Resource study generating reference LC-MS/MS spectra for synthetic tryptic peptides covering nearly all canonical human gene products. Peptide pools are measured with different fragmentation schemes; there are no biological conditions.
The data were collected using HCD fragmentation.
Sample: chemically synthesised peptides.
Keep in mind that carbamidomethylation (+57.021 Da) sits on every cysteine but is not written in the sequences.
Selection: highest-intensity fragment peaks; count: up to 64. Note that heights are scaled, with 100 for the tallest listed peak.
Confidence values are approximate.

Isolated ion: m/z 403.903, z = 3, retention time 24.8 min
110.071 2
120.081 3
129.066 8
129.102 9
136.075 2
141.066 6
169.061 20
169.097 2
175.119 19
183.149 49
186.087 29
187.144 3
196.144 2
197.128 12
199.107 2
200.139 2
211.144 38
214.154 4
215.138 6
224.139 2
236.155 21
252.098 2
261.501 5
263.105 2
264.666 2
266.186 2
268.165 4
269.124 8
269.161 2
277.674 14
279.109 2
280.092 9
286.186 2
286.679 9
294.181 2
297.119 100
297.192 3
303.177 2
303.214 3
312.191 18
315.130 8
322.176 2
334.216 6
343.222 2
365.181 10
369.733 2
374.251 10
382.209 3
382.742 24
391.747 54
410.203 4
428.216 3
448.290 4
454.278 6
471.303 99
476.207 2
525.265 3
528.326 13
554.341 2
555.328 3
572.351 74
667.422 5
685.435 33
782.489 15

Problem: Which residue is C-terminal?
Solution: Arginine (R).

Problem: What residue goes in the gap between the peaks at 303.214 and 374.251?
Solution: A residue mass of 71.037, that of alanine (A), matches the observed gap of 71.037.

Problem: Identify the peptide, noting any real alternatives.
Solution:
1. EGQLPLTPAKR (firm, 99%)

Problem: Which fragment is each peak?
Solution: 175.119 [y1+]; 303.214 [y2+]; 374.251 [y3+]; 471.303 [y4+]; 236.155 [y4++]; 572.351 [y5+]; 286.679 [y5++]; 685.435 [y6+]; 343.222 [y6++]; 782.489 [y7+]; 391.747 [y7++]; 448.290 [y8++]; 315.130 [b3+]; 428.216 [b4+]; 525.265 [b5+]; 286.186 [y2-NH3+]; 454.278 [y4-NH3+]; 554.341 [y5-H2O+]; 555.328 [y5-NH3+]; 277.674 [y5-H2O++]; 667.422 [y6-H2O+]; 334.216 [y6-H2O++]; 382.742 [y7-H2O++]; 169.061 [b2-H2O+]; 297.119 [b3-H2O+]; 410.203 [b4-H2O+]; 169.097 [int PA]; 183.149 [int LP-CO]; 186.087 [int GQ]; 187.144 [int LT-CO]; 197.128 [int LT-H2O]; 199.107 [int TP]; 200.139 [int AK]; 211.144 [int LP]; 215.138 [int LT]; 294.181 [int PLT-H2O]; 297.192 [int PAK]; 312.191 [int PLT]

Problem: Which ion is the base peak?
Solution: Peak at m/z 297.119, assigned b3-H2O+: the first 3 residues (EGQ), charge 1+ after loss of water.